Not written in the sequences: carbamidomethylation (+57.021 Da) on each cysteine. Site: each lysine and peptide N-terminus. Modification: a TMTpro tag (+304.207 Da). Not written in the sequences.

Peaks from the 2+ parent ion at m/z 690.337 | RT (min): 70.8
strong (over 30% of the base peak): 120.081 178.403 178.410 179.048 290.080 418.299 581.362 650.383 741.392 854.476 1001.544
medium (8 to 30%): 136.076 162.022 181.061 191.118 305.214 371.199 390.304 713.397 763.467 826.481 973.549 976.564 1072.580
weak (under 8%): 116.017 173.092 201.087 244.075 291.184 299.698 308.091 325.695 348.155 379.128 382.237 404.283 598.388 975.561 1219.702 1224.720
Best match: LYCLFAEC (0.99)
PTMs: only the fixed ones; Theoretical neutral mass: 1378.6586 Da; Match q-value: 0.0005; From protein: Torsin-1A (TOR1A, O14656); Protein positions: 42-49; Taxon: Homo sapiens; Cleavage: one end was not made by the enzyme; Order taken from the database: none
Peaks accounted for: 854.476 -> b4, 179.048 -> y1, 741.392 -> b3, 290.080 -> y2-H2O, 120.081 -> Imm-F, 418.299 -> b1, 581.362 -> b2, 1001.544 -> b5, 826.481 -> a4, 973.549 -> a5, 713.397 -> a3, 1072.580 -> b6, 305.214 -> intact tag, 390.304 -> a1, 136.076 -> Imm-Y, 308.091 -> y2, 173.092 -> internal AE-CO, 201.087 -> internal AE, 379.128 -> y3, 348.155 -> internal FAE

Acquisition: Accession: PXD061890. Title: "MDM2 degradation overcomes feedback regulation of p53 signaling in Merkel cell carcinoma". The sample was obtained from Homo sapiens. Enzyme: trypsin. Peptides were fragmented with HCD and the spectra were recorded on Orbitrap Fusion Lumos.